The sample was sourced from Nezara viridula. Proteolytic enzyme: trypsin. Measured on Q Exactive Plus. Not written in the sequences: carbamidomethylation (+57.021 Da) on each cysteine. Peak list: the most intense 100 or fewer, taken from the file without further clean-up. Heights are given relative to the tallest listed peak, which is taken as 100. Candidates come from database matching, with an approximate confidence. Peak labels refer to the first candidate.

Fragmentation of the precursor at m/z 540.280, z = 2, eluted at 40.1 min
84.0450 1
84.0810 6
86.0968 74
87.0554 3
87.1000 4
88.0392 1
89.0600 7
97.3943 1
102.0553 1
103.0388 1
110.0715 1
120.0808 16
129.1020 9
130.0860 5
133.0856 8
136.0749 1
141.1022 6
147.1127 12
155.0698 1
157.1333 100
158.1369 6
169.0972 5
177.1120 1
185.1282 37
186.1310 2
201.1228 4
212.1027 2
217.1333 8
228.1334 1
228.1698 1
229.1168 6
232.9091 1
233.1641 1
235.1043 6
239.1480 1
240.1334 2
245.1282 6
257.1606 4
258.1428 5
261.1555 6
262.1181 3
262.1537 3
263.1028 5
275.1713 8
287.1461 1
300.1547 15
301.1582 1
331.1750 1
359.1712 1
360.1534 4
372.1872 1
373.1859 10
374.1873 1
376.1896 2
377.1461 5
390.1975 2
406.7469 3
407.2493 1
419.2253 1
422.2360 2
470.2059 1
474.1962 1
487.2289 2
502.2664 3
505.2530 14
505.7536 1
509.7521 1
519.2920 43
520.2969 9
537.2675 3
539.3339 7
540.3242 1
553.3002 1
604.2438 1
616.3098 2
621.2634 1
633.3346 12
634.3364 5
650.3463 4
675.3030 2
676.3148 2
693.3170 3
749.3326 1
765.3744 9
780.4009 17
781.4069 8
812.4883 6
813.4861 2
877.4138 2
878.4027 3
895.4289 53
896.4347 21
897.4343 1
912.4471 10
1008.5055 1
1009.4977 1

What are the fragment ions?
147.1127 = y1 +K, 275.1713 = y2 +Q, 422.2360 = y3 +F, 519.2920 = y4 +P, 633.3346 = y5 +N, 780.4009 = y6 +F, 895.4289 = y7 +D, 1008.5055 = y8 +L, 185.1282 = b2 +AL, 300.1547 = b3 +D, 129.1020 = y1-H2O, 130.0860 = y1-NH3, 257.1606 = y2-H2O, 258.1428 = y2-NH3, 502.2664 = y4-NH3, 616.3098 = y5-NH3, 877.4138 = y7-H2O, 878.4027 = y7-NH3, 157.1333 = a2, 201.1228 = internal LD-CO, 212.1027 = internal NP, 217.1333 = internal PF-CO, 229.1168 = internal LD, 245.1282 = internal PF, 262.1181 = internal FN, 263.1028 = internal DF, 359.1712 = internal FNP, 373.1859 = internal PFQ, 377.1461 = internal DFN, 474.1962 = internal DFNP, 487.2289 = internal NPFQ, 84.0450 = immonium Q-NH3, 84.0810 = immonium K-NH3, 86.0968 = immonium L/I, 87.0554 = immonium N, 88.0392 = immonium D, 120.0808 = immonium F, 87.1000 = immonium L/I M+1, 158.1369 = a2 M+1, 186.1310 = b2 M+1, 301.1582 = b3 M+1, 374.1873 = internal PFQ M+1, 520.2969 = y4 M+1, 634.3364 = y5 M+1, 781.4069 = y6 M+1, 896.4347 = y7 M+1, 897.4343 = y7 M+2

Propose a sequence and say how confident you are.
ALDFNPFQK
How sure: 99%
Probably co-isolated: APFDLFENK (2+), giving 169.0972 = b2, 261.1555 = y2, 390.1975 = y3, 537.2675 = y4, 650.3463 = y5, 765.3744 = y6, 912.4471 = y7, 1009.4977 = y8